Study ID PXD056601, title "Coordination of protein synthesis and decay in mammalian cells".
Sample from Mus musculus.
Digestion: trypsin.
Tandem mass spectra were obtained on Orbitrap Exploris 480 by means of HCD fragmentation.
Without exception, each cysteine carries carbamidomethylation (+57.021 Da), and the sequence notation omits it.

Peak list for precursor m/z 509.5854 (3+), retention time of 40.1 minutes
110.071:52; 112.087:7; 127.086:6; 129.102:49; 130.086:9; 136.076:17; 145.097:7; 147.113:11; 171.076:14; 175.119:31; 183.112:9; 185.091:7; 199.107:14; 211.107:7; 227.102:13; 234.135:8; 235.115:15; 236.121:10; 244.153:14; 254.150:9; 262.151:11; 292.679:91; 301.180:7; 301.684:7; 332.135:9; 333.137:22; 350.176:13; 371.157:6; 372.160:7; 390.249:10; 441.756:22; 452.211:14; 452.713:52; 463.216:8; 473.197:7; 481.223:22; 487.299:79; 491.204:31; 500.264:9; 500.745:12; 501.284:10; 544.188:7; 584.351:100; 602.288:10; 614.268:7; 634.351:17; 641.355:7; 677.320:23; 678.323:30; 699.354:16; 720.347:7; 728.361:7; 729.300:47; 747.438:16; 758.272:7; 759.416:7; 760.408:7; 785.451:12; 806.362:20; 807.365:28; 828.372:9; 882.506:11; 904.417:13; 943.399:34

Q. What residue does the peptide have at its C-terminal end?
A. Arginine (R)

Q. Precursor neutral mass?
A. With 1.00728 as the proton mass, (m/z − 1.00728) × 3 = 1525.734 Da.

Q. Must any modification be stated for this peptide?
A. None.

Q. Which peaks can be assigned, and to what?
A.
112.087	Imm-R-NH3
175.119	y1
244.153	y4^2
262.151	y2
292.679	y5^2
371.157	int GPSE
390.249	y3
487.299	y4
544.188	int PSEDD
584.351	y5
729.300	b7
828.372	b8
943.399	b9

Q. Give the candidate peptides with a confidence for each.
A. KGPSEDDVDPPKSR
Confidence: 99%

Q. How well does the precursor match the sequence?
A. We calculate m/z 509.5864, so the error is -1.9 ppm.

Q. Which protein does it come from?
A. Nucleolar RNA helicase 2 (Ddx21, Q9JIK5), residues 61 to 74.